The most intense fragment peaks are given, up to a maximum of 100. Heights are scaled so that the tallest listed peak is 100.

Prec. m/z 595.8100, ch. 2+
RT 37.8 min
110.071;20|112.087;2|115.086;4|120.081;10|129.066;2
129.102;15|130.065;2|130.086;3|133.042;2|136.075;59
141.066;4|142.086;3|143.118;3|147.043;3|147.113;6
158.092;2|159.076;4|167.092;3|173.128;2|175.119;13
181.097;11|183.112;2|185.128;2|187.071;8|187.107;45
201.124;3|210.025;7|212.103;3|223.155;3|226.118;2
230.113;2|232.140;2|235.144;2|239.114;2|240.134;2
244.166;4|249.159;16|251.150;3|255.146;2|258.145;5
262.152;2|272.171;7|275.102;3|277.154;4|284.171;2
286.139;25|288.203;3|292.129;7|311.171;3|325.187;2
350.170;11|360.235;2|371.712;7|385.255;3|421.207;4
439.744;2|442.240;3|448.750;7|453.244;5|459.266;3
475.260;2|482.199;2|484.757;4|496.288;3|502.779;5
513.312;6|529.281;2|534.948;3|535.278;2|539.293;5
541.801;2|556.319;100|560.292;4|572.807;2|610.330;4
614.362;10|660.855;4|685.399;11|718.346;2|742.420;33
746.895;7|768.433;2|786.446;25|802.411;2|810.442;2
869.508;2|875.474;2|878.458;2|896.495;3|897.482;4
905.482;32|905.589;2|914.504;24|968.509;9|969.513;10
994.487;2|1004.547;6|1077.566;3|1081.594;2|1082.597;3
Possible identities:
- ADVYK[Carboxymethyl]PNLGR | 0.75
- another sequence or form | 0.25
Observed mass: 1189.605 Da
Assignments: 175.12 = y1; 232.14 = y2; 459.27 = y4; 556.32 = y5; 742.42 = y6; 371.71 = y6++; 905.48 = y7; 453.24 = y7++; 1004.55 = y8; 502.78 = y8++; 560.29 = y9++; 187.07 = b2; 286.14 = b3; 158.09 = y1-NH3; 442.24 = y4-NH3; 539.29 = y5-NH3; 159.08 = a2; 258.15 = a3; 212.10 = int PN; 325.19 = int PNL; 350.17 = int YK[Carboxymethyl]; 112.09 = immonium R-NH3; 136.08 = immonium Y

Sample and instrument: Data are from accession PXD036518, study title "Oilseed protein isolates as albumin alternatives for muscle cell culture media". Sample conditions: organism: Brassica napus; material: rapeseed protein isolate; extract: alkaline extraction, acid precipitation, soluble at pH 7.2, ultrafiltration 3 kDa. The peptides come from proteins digested with trypsin. Run on Orbitrap Exploris 480, fragmented with HCD.